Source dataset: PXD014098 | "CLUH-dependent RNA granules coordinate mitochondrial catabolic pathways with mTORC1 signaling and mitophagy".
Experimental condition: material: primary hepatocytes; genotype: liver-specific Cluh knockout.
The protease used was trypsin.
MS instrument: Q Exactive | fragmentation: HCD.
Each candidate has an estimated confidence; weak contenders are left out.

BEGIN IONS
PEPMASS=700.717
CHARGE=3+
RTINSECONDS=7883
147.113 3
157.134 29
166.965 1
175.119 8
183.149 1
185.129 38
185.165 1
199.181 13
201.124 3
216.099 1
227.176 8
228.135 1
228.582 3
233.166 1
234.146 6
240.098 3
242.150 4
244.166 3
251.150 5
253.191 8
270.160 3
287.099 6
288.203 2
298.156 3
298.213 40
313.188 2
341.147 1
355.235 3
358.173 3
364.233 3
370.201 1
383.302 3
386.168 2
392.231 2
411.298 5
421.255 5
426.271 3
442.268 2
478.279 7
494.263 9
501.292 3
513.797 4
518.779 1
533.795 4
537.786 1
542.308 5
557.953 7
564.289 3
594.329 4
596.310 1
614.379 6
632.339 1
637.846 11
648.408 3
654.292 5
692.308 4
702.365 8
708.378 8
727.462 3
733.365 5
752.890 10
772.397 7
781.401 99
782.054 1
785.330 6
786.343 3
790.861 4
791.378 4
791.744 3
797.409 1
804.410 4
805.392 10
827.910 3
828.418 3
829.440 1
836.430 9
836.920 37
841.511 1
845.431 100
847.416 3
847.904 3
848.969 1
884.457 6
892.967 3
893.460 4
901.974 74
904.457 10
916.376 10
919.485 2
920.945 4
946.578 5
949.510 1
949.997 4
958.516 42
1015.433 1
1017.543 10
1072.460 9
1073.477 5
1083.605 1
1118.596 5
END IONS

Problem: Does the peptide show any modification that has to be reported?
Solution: No, nothing to report.

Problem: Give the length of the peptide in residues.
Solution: Number of residues: 19.

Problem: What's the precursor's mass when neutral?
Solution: 2099.129 Da. Working: subtract the proton mass 1.00728 from the m/z, then multiply by 3.

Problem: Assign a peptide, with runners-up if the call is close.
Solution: ALLLQGTESLNRATQSIER
ID confidence: confident
Lower-ranked matches: n/a

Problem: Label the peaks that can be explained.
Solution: {"a2": 157.134, "y1": 175.119, "b2": 185.129, "int. LL-28": 199.181, "int. SL": 201.124, "int. QS": 216.099, "int. LL": 227.176, "int. LN": 228.135, "int. LQ": 242.150, "b3": 298.213, "int. LLQ": 355.235, "a4": 383.302, "b4": 411.298, "y9(2+)": 537.786, "y10(2+)": 594.329, "y5": 632.339, "y11(2+)": 637.846, "y12(2+)": 702.365, "y13(2+)": 752.890, "y14-18(2+)": 772.397, "y14(2+)": 781.401, "y15-18(2+)": 836.430, "y15-17(2+)": 836.920, "y15(2+)": 845.431, "y16-18(2+)": 892.967, "y16-17(2+)": 893.460, "y16(2+)": 901.974, "y17-18(2+)": 949.510, "y17-17(2+)": 949.997, "y17(2+)": 958.516}

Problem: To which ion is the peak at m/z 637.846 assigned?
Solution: m/z 637.846: y11(2+), the last 11 residues (SLNRATQSIER), charge 2+.

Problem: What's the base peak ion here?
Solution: The ion y15(2+) accounts for m/z 845.431: the last 15 residues (QGTESLNRATQSIER), charge 2+.